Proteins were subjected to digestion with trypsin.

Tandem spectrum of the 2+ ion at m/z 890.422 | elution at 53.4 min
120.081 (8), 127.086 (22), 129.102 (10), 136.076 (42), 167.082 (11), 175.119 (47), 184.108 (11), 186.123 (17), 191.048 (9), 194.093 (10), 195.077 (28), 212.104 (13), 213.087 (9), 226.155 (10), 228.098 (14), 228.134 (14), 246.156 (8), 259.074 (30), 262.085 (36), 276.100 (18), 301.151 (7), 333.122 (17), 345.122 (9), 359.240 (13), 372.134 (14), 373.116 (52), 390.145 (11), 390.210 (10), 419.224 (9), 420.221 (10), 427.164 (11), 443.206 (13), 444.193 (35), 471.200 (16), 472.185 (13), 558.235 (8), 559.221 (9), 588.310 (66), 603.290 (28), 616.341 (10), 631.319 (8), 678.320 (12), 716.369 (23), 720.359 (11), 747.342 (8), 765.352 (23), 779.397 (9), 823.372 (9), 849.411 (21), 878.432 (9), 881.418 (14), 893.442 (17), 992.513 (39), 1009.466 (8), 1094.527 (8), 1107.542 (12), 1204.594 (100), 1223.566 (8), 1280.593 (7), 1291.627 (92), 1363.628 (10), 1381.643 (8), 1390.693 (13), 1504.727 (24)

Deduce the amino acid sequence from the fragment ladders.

Precursor record: m/z 890.422 | charge 2+ | neutral mass 1778.829 Da.

Start at 19.018 (water plus a proton) and follow the y series from the C-terminus:
y1 175.119: +156.101 = R
y2 246.156: +71.037 = A
y3 359.240: +113.084 = L/I
y5 616.341: +257.101 = a mass that would fit A + W, or E + Q
y6 779.397: +163.056 = Y
y7 893.442: +114.045 = N
y8 992.513: +99.071 = V
y9 1107.542: +115.029 = D
y10 1204.594: +97.052 = P
y11 1291.627: +87.033 = S
y12 1390.693: +99.066 = V
y13 1504.727: +114.034 = N
Taking the last y ion from MH+ leaves 275.11 = a mass that would fit F + Q, or M(+15.99) + Q

b ladder, read from the N-terminal end, beginning with a proton (1.007):
b2 276.100: +275.093 = a mass that would fit M(+15.99) + Q
b3 390.145: +114.045 = N

These singly charged ions give only part of the sequence: [gap 275.093]NVSPDVNY[gap 257.101]LAR. I and L are not distinguished.

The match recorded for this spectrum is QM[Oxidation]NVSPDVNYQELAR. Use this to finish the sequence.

The gap of 275.093 is QM[Oxidation], calculated 275.094.
The gap of 257.101 is QE, calculated 257.101.
Whole peptide: calculated 1778.826 Da, measured 1778.829.

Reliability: very strong
Peak identities: y1 175.119 | y2 246.156 | y3 359.240 | y5 616.341 | y6 779.397 | y7 893.442 | y8 992.513 | y9 1107.542 | y10 1204.594 | y11 1291.627 | y12 1390.693 | y13 1504.727 | b2 276.100 | b3 390.145 | b2-CH4SO 212.104 | b2-NH3 259.074 | b3-H2O 372.134 | b3-NH3 373.116 | b4-H2O 471.200 | b4-NH3 472.185 | b5-H2O 558.235 | b5-NH3 559.221 | precursor-H2O++ 881.418 | PD internal 213.087 | M[Oxidation]N internal 262.085 | NVS internal 301.151 | immonium Y 136.076